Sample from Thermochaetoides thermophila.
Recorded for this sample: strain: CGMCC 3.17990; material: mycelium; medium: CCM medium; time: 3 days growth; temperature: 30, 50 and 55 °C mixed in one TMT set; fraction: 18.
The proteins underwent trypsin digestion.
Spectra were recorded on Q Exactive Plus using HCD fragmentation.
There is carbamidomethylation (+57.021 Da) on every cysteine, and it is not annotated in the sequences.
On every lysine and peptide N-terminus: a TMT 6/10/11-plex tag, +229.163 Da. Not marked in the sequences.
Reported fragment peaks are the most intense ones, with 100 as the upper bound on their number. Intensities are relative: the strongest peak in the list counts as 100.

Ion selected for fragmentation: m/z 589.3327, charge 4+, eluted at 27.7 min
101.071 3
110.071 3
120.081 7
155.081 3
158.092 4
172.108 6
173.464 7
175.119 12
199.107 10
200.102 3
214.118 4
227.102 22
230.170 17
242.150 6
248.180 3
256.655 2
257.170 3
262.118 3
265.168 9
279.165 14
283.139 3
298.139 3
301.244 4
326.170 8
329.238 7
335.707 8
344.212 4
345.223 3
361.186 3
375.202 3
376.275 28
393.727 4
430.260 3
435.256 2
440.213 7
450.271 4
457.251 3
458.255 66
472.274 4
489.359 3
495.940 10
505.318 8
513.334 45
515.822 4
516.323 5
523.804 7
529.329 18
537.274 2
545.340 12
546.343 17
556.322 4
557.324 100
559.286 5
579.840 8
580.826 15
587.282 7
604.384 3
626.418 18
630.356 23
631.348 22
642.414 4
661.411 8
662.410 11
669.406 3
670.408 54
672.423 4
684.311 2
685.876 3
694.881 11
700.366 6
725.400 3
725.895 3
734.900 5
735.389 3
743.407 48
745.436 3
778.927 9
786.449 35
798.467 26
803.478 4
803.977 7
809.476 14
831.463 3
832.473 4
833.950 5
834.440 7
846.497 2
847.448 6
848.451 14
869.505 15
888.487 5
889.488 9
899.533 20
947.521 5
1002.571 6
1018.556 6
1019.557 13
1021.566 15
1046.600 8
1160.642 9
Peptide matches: {"NNVIQAPEVNFLCIHK": "99%"}
PTMs: only the fixed ones; Theoretical neutral mass: 2353.2982 Da; Mass error: +1.5 ppm; Share of listed intensity explained: 68%; Bonds covered: 15 of 15; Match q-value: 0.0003; From protein: Glycylpeptide N-tetradecanoyltransferase (CTHT_0018070, G0S2Q3); Position in protein: 289-304; Taxon: Chaetomium thermophilum; Precursor neutral mass: 2353.302 Da; Stretches of unproven order: none
Explained peaks: b3 = 557.324 | b2 = 458.255 | b4 = 670.408 | y10 2+ = 743.407 | y2 = 513.334 | y4 = 786.449 | y1 = 376.275 | b5 = 798.467 | y8 2+ = 630.356 | int PE = 227.102 | y5 = 899.533 | a3 = 529.329 | y3 = 626.418 | cleaved tag = 230.170 | b6 = 869.505 | y7 2+ = 580.826 | y9 2+ = 694.881 | y10 3+ = 495.940 | int PE-CO = 199.107 | y7 = 1160.642 | y11 2+ = 778.927 | int PEV = 326.170 | y6 = 1046.600 | y12-NH3 2+ = 834.440 | y6 2+ = 523.804 | int PEVNF = 587.282 | int PEVN = 440.213 | imm(F) = 120.081 | int IQ = 242.150 | int PEVNFL = 700.366 | int QA-CO = 172.108 | y12-H2O 2+ = 833.950 | y10-NH3 2+ = 734.900 | y4 2+ = 393.727 | y5 2+ = 450.271 | a4 = 642.414 | b1 = 344.212 | int NV = 214.118 | y9-H2O 2+ = 685.876 | int QA = 200.102 | int NF = 262.118 | y2 2+ = 257.170 | int APE = 298.139 | int NFL = 375.202 | a2 = 430.260 | int VNF = 361.186 | imm(H) = 110.071 | imm(Q) = 101.071